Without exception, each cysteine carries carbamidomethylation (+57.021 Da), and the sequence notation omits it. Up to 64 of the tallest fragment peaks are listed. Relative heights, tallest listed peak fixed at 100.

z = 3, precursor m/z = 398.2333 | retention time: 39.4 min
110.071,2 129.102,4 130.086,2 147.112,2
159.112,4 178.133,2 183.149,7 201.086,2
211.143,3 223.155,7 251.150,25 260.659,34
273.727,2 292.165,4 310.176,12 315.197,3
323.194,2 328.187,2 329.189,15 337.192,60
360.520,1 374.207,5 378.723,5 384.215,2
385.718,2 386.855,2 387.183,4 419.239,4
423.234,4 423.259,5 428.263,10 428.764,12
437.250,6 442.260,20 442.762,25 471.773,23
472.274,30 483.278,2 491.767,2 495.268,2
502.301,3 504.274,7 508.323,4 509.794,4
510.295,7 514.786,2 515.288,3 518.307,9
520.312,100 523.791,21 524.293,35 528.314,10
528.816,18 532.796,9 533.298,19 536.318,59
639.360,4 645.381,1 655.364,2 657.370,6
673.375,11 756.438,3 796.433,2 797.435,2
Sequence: HLSVVHPIYK
P(correct): 0.99
Mods: none
Formula: C57H89N15O13
Precursor error: +1.4 ppm
Intensity explained: 69%
Order not shown by the fragments: S3-V4
Peaks accounted for:
110.071,2[immonium H] 129.102,4[y1-H2O] 130.086,2[y1-NH3] 147.112,2[y1]
159.112,4[unassigned] 178.133,2[unassigned] 183.149,7[int. PI-CO] 201.086,2[unassigned]
211.143,3[int. PI] 223.155,7[a2] 251.150,25[b2] 260.659,34[y4^2]
273.727,2[unassigned] 292.165,4[y2-H2O] 310.176,12[y2] 315.197,3[unassigned]
323.194,2[unassigned] 328.187,2[b6-H2O^2] 329.189,15[y5^2] 337.192,60[b6^2]
360.520,1[unassigned] 374.207,5[int. PIY] 378.723,5[y6^2] 384.215,2[unassigned]
385.718,2[b7^2] 386.855,2[unassigned] 387.183,4[unassigned] 419.239,4[b4-H2O]
423.234,4[int. SVVH] 423.259,5[y3] 428.263,10[unassigned] 428.764,12[unassigned]
437.250,6[b4] 442.260,20[b8^2] 442.762,25[unassigned] 471.773,23[y8^2]
472.274,30[unassigned] 483.278,2[unassigned] 491.767,2[unassigned] 495.268,2[unassigned]
502.301,3[y4-H2O] 504.274,7[unassigned] 508.323,4[a5] 509.794,4[unassigned]
510.295,7[unassigned] 514.786,2[b9-H2O^2] 515.288,3[unassigned] 518.307,9[b5-H2O]
520.312,100[y4] 523.791,21[b9^2] 524.293,35[unassigned] 528.314,10[y9^2]
528.816,18[unassigned] 532.796,9[unassigned] 533.298,19[unassigned] 536.318,59[b5]
639.360,4[unassigned] 645.381,1[a6] 655.364,2[b6-H2O] 657.370,6[y5]
673.375,11[b6] 756.438,3[y6] 796.433,2[unassigned] 797.435,2[unassigned]

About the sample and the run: Enzyme: trypsin. Setup: LTQ Orbitrap, CID.